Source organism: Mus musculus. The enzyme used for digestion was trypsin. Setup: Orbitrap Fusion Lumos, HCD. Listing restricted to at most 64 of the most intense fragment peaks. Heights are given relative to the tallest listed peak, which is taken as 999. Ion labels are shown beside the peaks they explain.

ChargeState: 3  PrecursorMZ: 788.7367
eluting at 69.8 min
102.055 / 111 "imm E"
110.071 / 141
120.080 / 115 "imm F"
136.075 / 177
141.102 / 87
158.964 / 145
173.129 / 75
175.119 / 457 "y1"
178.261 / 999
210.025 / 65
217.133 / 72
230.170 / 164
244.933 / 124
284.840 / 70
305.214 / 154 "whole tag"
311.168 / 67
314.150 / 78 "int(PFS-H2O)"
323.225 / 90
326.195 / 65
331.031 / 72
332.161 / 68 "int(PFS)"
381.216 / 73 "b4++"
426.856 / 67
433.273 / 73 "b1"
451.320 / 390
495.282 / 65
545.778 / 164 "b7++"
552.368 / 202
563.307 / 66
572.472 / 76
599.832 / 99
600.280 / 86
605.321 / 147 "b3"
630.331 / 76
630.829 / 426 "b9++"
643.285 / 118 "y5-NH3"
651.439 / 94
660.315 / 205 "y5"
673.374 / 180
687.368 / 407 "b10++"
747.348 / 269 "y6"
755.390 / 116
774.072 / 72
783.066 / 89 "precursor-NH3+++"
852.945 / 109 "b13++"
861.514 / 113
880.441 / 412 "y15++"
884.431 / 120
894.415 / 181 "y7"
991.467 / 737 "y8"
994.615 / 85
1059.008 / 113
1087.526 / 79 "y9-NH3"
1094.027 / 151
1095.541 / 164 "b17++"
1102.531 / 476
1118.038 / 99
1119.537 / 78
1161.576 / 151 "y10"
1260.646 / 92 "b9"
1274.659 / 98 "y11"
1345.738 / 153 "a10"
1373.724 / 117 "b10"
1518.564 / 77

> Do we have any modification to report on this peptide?
Yes, as follows: a TMTpro tag on the N-terminus and carbamidomethylation on C16.

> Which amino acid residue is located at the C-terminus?
R (arginine).

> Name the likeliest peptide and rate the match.
1. (tmtpro)-QGDREAELGLPFSPLC(cam)DR (99%)

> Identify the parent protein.
Dual specificity calcium/calmodulin-dependent 3',5'-cyclic nucleotide phosphodiesterase 1C (Pde1c, Q64338), residues 401 to 418.